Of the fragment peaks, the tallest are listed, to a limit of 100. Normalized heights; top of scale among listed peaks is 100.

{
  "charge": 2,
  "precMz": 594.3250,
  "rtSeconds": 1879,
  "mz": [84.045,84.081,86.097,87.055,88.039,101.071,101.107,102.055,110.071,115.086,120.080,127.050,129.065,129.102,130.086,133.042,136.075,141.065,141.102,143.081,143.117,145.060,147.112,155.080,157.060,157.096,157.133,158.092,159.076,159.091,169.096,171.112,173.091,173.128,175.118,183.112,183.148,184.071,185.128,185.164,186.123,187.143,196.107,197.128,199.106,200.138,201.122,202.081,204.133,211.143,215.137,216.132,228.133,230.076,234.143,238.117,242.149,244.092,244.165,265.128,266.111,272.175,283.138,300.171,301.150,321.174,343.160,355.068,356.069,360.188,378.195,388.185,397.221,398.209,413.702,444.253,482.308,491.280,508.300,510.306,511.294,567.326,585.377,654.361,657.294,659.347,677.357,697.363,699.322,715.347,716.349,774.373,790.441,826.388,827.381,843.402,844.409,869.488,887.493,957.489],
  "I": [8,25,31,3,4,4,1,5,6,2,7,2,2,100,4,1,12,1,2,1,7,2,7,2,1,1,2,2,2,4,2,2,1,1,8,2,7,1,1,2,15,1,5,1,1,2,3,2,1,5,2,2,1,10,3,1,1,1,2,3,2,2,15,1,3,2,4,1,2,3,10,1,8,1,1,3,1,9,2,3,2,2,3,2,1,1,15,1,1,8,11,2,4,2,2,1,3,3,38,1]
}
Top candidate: DGKPIWLGSSK, 0.99
Mods: none | Formula: C54H86N14O16 | Monoisotopic mass: 1186.6346 Da | Error: +0.7 ppm | Explained intensity: 59% | Bond coverage: 9 of 10 | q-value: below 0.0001 | Source protein: Large ribosomal subunit protein eL24-related N-terminal domain-containing protein (PHATRDRAFT_19152, B7FUP5) | Species: Phaeodactylum tricornutum | Observed mass: 1186.635 Da | Order not fixed by the main ion series: D1-G2
Explained peaks:
- y1 +K, 147.112
- y2 +S, 234.143
- y3 +S, 321.174
- y4 +G, 378.195
- y5 +L, 491.280
- y6 +W, 677.357
- y7 +I, 790.441
- y8 +P, 887.493
- y8²⁺, 444.253
- y9²⁺ +K, 508.300
- b3 +DGK, 301.150
- b6 +PIW, 697.363
- y1-H2O, 129.102
- y1-NH3, 130.086
- y2-H2O, 216.132
- y4-H2O, 360.188
- y6-H2O, 659.347
- y8-H2O, 869.488
- b3-H2O, 283.138
- a1, 88.039
- a2, 145.060
- PIW internal, 397.221
- PIWL internal, 510.306
- PIWLG internal, 567.326
- PIWLGS internal, 654.361
- imm. K-NH3, 84.081
- imm. L/I, 86.097
- imm. K, 101.107
- imm. W, 159.091

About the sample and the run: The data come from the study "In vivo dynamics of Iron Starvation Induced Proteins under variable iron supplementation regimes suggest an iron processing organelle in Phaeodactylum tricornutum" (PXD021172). Sample: Phaeodactylum tricornutum. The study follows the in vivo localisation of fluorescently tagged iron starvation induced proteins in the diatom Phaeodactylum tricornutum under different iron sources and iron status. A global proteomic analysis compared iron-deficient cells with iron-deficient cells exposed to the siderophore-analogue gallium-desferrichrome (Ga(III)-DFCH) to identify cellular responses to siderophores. Experimental condition: material: cells. The proteins had been digested by trypsin. The spectra were recorded on Q Exactive Plus.